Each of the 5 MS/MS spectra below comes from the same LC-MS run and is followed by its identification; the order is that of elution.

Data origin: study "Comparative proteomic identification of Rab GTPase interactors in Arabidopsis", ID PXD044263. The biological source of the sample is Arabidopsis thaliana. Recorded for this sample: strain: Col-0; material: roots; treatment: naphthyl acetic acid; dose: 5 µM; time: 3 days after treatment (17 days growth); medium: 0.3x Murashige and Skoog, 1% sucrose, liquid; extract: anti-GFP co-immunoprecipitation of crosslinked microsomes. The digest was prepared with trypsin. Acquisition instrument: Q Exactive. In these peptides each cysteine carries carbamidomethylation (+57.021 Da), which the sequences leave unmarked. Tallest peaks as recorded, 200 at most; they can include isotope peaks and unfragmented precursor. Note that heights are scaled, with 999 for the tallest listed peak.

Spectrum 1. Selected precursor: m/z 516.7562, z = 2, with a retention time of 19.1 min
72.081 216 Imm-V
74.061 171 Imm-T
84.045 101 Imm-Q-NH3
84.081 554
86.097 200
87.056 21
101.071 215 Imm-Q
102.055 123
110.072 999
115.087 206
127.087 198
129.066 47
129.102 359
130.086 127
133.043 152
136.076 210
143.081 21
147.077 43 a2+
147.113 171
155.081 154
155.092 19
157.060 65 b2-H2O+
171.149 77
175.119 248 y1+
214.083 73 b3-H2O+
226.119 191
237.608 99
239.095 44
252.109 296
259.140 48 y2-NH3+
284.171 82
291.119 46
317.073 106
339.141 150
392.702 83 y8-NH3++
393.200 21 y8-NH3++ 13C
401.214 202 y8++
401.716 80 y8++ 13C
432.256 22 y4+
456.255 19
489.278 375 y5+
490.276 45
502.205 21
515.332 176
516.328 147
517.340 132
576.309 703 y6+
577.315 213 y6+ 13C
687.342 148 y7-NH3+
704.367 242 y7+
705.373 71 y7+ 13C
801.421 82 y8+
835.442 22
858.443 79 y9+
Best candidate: SSGPQSGGVTR (confidence 99%)

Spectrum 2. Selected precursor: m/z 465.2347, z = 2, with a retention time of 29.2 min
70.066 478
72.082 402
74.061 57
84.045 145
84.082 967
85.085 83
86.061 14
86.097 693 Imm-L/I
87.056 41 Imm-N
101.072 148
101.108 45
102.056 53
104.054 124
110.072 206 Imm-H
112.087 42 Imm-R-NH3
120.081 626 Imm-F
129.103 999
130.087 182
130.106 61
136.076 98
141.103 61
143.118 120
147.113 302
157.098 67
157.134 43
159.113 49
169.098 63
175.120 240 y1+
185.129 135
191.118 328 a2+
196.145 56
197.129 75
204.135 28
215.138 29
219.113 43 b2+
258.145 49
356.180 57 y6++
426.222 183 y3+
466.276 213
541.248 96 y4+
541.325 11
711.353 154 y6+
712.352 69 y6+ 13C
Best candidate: AFGLDHNR (confidence 95%)

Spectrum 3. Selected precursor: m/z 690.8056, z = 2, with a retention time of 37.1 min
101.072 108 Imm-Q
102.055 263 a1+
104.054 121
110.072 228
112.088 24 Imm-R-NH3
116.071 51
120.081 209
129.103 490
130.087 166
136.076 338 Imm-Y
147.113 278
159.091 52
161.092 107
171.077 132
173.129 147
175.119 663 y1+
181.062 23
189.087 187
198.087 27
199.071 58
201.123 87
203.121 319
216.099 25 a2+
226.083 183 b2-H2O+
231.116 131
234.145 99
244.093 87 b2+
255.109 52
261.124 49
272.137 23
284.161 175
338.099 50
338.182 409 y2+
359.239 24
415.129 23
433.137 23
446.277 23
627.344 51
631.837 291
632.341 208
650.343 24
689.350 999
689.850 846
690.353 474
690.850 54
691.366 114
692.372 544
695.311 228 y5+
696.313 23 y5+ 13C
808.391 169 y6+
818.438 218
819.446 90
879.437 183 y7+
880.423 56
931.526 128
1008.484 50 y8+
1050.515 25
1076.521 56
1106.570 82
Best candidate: ENEEALNQDYR (confidence 99%)

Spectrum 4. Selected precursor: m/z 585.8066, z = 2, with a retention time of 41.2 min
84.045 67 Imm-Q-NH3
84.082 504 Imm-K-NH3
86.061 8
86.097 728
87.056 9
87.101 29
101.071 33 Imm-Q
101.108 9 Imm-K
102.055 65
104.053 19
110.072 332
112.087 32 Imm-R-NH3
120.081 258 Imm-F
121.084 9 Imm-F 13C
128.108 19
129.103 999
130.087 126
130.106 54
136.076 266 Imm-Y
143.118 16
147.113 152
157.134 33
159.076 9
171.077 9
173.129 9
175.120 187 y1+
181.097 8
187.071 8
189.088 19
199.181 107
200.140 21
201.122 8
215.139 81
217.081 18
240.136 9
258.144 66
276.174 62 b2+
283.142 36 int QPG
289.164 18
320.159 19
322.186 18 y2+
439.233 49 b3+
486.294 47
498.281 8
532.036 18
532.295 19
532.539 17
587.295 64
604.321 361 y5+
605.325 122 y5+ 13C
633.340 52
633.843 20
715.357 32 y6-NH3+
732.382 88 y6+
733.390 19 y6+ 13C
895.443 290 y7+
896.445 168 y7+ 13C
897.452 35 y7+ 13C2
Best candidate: FKYQPGQFR (confidence 99%)

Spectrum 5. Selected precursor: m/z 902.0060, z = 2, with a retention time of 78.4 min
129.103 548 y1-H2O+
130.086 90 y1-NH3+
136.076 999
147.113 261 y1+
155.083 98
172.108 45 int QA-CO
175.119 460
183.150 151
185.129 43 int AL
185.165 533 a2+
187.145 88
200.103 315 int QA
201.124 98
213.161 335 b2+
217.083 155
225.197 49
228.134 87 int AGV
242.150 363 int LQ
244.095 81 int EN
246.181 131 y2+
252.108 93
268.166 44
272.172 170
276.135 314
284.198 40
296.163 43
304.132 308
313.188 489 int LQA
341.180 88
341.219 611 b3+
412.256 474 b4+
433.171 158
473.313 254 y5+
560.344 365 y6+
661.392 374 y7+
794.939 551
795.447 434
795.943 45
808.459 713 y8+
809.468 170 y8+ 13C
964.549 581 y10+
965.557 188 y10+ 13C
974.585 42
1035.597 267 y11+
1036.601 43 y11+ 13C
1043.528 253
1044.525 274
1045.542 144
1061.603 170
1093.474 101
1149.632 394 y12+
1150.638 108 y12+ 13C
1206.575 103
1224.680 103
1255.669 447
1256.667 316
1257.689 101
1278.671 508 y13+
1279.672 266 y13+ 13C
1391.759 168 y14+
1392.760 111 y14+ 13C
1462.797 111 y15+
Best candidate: VLQALENAGVFTSGGLVK (confidence 99%)